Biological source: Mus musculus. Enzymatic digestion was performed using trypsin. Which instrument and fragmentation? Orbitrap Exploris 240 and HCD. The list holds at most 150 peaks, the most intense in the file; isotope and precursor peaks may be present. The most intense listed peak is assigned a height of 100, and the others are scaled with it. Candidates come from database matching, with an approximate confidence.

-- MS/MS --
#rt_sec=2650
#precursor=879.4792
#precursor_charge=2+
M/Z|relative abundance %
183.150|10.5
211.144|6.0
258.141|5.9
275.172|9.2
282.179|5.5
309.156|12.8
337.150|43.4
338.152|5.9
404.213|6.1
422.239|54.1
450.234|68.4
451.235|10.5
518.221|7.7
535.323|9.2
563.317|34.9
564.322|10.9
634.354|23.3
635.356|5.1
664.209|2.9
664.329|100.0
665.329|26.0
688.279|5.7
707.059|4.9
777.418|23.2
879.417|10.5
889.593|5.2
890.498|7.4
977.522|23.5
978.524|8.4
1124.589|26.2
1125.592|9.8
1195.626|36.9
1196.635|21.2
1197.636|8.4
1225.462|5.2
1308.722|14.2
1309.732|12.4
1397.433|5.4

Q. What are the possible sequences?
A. (-17.03)-QGAPLIAFSLLPYEQK (confidence 98%)

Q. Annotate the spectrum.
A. 664.329 y5, 450.234 b5, 422.239 a5, 337.150 b4, 1195.626 y10, 563.317 b6, 1124.589 y9, 665.329 y5 13C, 977.522 y8, 634.354 b7, 777.418 y6, 1196.635 y10 13C, 1308.722 y11, 309.156 a4, 1309.732 y11 13C, 564.322 b6 13C, 183.150 PL-28 internal, 451.235 b5 13C, 1125.592 y9 13C, 535.323 a6, 275.172 y2, 1197.636 y10 13C2, 978.524 y8 13C, 518.221 PYEQ internal, 890.498 y7, 404.213 y3, 211.144 PL internal, 258.141 y2-17, 338.152 b4 13C, 282.179 APL internal, 635.356 b7 13C

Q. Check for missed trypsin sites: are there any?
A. Zero.

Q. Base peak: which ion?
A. Peak at m/z 664.329, assigned y5: the last 5 residues (PYEQK), charge 1+.

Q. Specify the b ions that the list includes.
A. b4, b5, b6 and b7.

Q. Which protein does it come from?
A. Pre-rRNA-processing protein TSR1 homolog (Tsr1, Q5SWD9), residues 574 to 589.